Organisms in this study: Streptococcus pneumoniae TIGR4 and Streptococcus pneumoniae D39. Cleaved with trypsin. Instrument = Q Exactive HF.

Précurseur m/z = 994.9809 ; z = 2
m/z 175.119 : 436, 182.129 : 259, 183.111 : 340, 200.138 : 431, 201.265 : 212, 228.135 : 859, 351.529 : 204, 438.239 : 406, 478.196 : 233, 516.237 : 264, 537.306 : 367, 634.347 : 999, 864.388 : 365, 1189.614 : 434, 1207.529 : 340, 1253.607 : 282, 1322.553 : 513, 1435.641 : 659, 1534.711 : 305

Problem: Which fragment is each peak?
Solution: 175.12 (y1+), 516.24 (y4+), 864.39 (y7+), 1207.53 (y10+), 1322.55 (y11+), 1435.64 (y12+), 1534.71 (y13+), 228.14 (b2+), 438.24 (b4-NH3+), 537.31 (b5-NH3+), 200.14 (a2+)

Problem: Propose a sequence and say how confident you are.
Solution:
1. QVINVIDEVDFNSPEDR (confidence 99%)